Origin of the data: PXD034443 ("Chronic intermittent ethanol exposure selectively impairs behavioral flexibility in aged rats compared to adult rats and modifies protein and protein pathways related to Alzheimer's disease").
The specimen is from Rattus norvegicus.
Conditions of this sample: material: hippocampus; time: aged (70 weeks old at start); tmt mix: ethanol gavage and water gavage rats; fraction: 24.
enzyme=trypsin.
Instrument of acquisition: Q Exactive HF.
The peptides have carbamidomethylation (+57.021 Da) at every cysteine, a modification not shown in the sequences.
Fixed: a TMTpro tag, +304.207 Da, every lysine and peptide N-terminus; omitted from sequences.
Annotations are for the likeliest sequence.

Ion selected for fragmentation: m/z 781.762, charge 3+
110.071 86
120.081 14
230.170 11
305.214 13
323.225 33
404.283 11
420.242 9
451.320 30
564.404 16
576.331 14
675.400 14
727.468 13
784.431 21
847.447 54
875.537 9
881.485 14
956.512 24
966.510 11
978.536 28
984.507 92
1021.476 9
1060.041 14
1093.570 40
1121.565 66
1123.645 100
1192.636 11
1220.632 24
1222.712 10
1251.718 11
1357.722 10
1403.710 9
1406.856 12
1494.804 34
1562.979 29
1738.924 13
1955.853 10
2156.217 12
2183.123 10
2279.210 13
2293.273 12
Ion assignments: 451.320 (y1); 564.404 (y2); 727.468 (y3); 1123.645 (y7); 1222.712 (y8); 404.283 (b1); 675.400 (b4); 847.447 (b6); 984.507 (b7); 1121.565 (b8); 1220.632 (b9); 956.512 (a7); 1093.570 (a8); 1192.636 (a9); 110.071 (imm H); 305.214 (cleaved tag)
Peptide call: VGVN(+0.98)GDHHVPGNQYLK (95%)
Molecular formula: C92[13C]14H165N25[15N]4O30 | Calculated monoisotopic mass: 2342.2628 Da | Share of listed intensity explained: 63% | Bonds covered: 9 of 15 | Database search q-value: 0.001 | Protein: Phospholipid phosphatase-related protein type 4 (Plppr4, Q7TMB7) | Position in protein: 490-505